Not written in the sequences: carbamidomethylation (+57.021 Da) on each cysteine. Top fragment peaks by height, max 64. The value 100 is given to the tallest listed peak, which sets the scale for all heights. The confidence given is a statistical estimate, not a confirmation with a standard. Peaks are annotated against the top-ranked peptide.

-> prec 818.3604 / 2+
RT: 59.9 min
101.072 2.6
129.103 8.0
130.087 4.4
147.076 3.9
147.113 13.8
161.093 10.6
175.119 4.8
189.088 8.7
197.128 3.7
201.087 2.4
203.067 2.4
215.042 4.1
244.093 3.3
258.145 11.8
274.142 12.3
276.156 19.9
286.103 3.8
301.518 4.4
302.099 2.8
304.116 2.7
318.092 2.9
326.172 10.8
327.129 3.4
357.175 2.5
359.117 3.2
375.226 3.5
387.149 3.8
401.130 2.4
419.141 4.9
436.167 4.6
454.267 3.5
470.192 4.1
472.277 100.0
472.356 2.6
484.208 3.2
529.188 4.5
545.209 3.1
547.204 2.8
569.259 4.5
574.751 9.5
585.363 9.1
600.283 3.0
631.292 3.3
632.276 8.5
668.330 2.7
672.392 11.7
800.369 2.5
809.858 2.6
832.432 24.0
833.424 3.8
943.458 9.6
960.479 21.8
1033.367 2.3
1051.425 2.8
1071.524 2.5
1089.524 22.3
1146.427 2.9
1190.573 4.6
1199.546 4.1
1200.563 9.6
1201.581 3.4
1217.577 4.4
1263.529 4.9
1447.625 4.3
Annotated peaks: y1 +K = 147.113 | y2 +E = 276.156 | y3 +V = 375.226 | y4 +P = 472.277 | y5 +L = 585.363 | y6 +S = 672.392 | y7 +C = 832.432 | y8 +Q = 960.479 | y9 +E = 1089.524 | y10 +Q = 1217.577 | y12 +N(deam)D = 1447.625 | b2 +TS = 189.088 | b3 +N(deam) = 304.116 | b4 +D = 419.141 | b5 +Q = 547.204 | y1-H2O = 129.103 | y1-NH3 = 130.087 | y2-H2O = 258.145 | y4-H2O = 454.267 | y8-NH3 = 943.458 | y9-H2O = 1071.524 | y10-NH3 = 1200.563 | y10-H2O++ = 600.283 | b3-H2O = 286.103 | b4-H2O = 401.130 | b5-H2O = 529.188 | b9-H2O = 1033.367 | b10-H2O = 1146.427 | a2 = 161.093 | parent-NH3++ = 809.858 | internal PV = 197.128 | internal SN(deam) = 203.067 | internal DQ = 244.093 | internal SN(deam)D = 318.092 | internal PVE = 326.172 | internal N(deam)DQ = 359.117 | immonium Q = 101.072
Suggested sequence: TSN(deam)DQEQCSLPVEK
Assignment confidence: 0.99
Formula: C65H106N18O29S
Backbone bonds with an ion: 12 of 13
Protein match: SON DNA and RNA binding protein (SON, A0A8V0YE42)
Protein positions: 521-534
Species: Gallus gallus
Stretches of unproven order: T1-S2

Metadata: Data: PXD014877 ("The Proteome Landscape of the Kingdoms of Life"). Conditions of this sample: organism: Gallus gallus; fraction: high-pH fraction 7. Protease for the digest: trypsin. Precursors were fragmented using HCD; instrument: Q Exactive.